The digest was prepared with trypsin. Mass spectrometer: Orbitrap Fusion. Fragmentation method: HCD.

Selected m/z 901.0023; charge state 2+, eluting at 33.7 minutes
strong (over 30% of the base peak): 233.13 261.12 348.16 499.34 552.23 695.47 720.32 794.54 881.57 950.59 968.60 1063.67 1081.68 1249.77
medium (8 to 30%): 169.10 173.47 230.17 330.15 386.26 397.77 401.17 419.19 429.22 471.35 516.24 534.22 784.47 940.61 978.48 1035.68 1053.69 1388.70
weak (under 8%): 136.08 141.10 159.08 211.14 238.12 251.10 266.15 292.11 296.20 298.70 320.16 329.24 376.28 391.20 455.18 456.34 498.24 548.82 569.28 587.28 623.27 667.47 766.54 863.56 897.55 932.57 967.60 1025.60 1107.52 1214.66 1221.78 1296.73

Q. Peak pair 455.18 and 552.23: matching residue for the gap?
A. Spacing 97.05 -> proline (P), residue mass 97.05.

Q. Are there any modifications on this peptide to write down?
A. Yes. Present: a TMT 6/10/11-plex tag on the N-terminus.

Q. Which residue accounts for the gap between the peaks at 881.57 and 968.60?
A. It works out to 87.03, which fits serine (S) (residue mass 87.03).

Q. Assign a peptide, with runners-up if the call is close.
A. [TMT6plex]-VGLPVVSSIPAPYSAD 99%

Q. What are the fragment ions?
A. 136.08 is immonium Y; 141.10 is int. PA-CO; 159.08 is int. SA; 169.10 is int. PA; 211.14 is int. LP; 230.17 is intact tag; 233.13 is int. PY-CO; 251.10 is int. YS; 261.12 is int. PY; 266.15 is int. PAP; 292.11 is y3; 296.20 is int. PVV; 329.24 is b1; 330.15 is int. PYS-H2O; 348.16 is int. PYS; 386.26 is b2; 419.19 is int. APYS; 429.22 is int. PAPY; 455.18 is y4; 471.35 is a3; 499.34 is b3; 516.24 is int. PAPYS; 534.22 is y5-H2O; 552.23 is y5; 587.28 is int. PAPYSA; 623.27 is y6; 667.47 is a5; 695.47 is b5; 720.32 is y7; 766.54 is a6; 794.54 is b6; 863.56 is b7-H2O; 881.57 is b7; 940.61 is a8; 950.59 is b8-H2O; 968.60 is b8; 1053.69 is a9; 1063.67 is b9-H2O; 1081.68 is b9; 1221.78 is a11; 1249.77 is b11

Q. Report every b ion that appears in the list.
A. b1, b2, b3, b5, b6, b7, b8, b9 and b11.

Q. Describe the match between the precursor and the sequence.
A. Theory gives m/z 901.0009; the error is then +1.6 ppm.